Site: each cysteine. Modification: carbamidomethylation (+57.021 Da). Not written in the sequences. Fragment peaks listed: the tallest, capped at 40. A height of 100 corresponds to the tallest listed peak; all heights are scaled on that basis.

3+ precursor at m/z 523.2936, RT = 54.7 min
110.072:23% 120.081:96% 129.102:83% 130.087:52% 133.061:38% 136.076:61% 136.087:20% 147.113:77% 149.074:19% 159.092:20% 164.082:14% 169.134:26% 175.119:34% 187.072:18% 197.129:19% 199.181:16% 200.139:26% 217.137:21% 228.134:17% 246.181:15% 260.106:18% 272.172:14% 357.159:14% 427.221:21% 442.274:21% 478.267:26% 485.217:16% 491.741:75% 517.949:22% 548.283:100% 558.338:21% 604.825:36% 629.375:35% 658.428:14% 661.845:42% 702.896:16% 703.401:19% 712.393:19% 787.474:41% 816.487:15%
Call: (+26)-HLREYQELLNVK (moderate, 75%)
Neutral mass: 1566.859 Da
Annotation: {"548.283": "b8++", "129.102": "y1-H2O", "147.113": "y1", "491.741": "b7++", "136.076": "imm(Y)", "130.087": "y1-NH3", "661.845": "b10++", "604.825": "b9++", "200.139": "LN-CO internal", "110.072": "imm(H)", "217.137": "b3++", "427.221": "b6++", "136.087": "a1", "703.401": "y11++ M+1", "228.134": "LN internal", "702.896": "y11++", "246.181": "y2", "164.082": "b1"}

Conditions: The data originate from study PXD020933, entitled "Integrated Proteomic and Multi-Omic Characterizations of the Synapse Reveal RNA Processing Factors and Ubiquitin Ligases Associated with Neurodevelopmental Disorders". Organisms in this study: Homo sapiens and Mus musculus. Experimental condition: strain: hiPSC-derived induced neurons; material: induced neurons; time: 3 weeks; extract: postsynaptic density fraction. Proteins were cut into peptides with trypsin. Instrument and fragmentation method: Q Exactive, HCD.